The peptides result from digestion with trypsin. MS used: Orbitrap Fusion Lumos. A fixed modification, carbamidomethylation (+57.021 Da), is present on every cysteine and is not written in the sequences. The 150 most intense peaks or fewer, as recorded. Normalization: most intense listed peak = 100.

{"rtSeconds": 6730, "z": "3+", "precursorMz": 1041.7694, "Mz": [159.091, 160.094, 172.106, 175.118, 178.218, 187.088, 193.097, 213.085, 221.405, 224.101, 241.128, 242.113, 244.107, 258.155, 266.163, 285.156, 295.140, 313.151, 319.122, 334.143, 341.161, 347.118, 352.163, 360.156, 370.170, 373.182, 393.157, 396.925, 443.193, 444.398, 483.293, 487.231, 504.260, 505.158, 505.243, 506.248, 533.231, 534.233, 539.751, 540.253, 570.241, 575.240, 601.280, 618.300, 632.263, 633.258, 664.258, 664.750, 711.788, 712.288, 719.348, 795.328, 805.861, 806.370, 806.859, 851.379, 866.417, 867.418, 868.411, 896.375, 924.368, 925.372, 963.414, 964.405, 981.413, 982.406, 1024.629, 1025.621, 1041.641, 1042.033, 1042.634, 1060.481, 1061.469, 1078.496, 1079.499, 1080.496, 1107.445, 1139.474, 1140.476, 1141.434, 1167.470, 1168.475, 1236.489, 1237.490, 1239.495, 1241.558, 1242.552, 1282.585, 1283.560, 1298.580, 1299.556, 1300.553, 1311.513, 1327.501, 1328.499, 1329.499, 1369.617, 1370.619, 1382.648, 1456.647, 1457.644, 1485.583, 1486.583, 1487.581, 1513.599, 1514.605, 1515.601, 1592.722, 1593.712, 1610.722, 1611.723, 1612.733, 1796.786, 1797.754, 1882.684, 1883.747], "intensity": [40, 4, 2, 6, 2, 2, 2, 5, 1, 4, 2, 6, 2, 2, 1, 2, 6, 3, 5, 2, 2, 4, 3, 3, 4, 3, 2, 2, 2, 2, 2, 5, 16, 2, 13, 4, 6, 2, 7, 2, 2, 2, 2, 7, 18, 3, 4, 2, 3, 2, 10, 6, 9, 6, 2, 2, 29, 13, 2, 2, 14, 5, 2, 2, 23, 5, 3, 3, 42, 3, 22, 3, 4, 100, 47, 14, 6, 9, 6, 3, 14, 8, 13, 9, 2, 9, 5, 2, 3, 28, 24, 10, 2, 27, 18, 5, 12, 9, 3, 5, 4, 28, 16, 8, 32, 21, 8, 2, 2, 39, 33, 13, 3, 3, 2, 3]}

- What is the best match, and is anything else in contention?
  TRDGSDYEGWCWPGSAGYPDFTNPTMR
Reliability: almost certain

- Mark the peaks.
  175.12 y1; 504.26 y4; 618.30 y5; 719.35 y6; 866.42 y7; 1078.50 y9; 539.75 y9^2; 1241.56 y10; 1298.58 y11; 1369.62 y12; 1456.65 y13; 1610.72 y15; 805.86 y15^2; 1796.79 y16; 258.16 b2; 373.18 b3; 632.26 b6; 795.33 b7; 924.37 b8; 1167.47 b10; 1327.50 b11; 664.26 b11^2; 487.23 y4-NH3; 601.28 y5-NH3; 964.41 y8-NH3; 1060.48 y9-H2O; 1061.47 y9-NH3; 1592.72 y15-H2O; 241.13 b2-NH3; 896.38 a8; 1139.47 a10; 213.09 internal PD; 224.10 internal PGS-H2O; 242.11 internal PGS; 244.11 internal GW; 295.14 internal TNP-H2O; 313.15 internal TNP; 319.12 internal WC-CO; 341.16 internal WPG; 347.12 internal WC; 360.16 internal PDF; 370.17 internal PGSAG; 533.23 internal PGSAGY; 575.24 internal PDFTN; 159.09 W immonium; 160.09 W immonium+i; 534.23 internal PGSAGY+i; 540.25 y9^2+i; 806.37 y15^2+i; 867.42 y7+i; 925.37 b8+i; 1079.50 y9+i; 1080.50 y9+2i; 1140.48 a10+i; 1168.48 b10+i; 1242.55 y10+i; 1328.50 b11+i; 1329.50 b11+2i; 1370.62 y12+i; 1457.64 y13+i; 1593.71 y15-H2O+i; 1611.72 y15+i; 1612.73 y15+2i

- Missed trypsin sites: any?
  The count is 1, after R2.